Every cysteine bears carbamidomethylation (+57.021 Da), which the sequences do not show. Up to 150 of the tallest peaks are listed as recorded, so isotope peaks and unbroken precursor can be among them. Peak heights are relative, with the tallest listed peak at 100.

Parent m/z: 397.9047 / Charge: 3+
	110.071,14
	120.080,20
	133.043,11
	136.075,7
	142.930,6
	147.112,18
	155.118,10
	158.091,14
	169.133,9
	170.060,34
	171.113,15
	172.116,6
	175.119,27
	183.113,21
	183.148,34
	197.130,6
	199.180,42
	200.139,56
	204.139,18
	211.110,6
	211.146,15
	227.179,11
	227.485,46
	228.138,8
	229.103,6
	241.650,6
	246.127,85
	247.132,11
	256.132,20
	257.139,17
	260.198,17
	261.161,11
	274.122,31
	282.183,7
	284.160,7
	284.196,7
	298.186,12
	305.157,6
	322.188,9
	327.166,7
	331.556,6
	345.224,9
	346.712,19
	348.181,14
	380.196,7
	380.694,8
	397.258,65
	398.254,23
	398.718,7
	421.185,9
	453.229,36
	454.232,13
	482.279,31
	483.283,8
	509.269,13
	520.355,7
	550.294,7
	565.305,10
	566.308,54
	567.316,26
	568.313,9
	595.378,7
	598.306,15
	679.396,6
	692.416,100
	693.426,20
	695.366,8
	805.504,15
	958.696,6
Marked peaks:
175.119  y1
345.224  y3
482.279  y4
241.650  y4++
595.378  y5
298.186  y5++
692.416  y6
346.712  y6++
805.504  y7
227.179  b2
158.091  y1-NH3
199.180  a2
110.071  immonium H
133.043  immonium C(cam)
483.283  y4 iso1
Candidate peptides: {"LLCLPIHGIR": "high, 99%"}
PTMs: only the fixed ones | Chemical formula: C54H94N16O12S | Theoretical neutral mass: 1190.6958 Da | Mass error: -2.9 ppm | Cleavages seen: 7 of 9 | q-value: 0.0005 | From protein: Inositol monophosphatase 1 (IMPA1, P20456) | Taxon: Bos taurus | Observed mass: 1190.692 Da | Stretches of unproven order: G8-I9

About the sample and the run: The sample derives from Bos taurus. The peptides result from digestion with trypsin. The peptide ions were fragmented by HCD; the mass spectrometer was Q Exactive HF.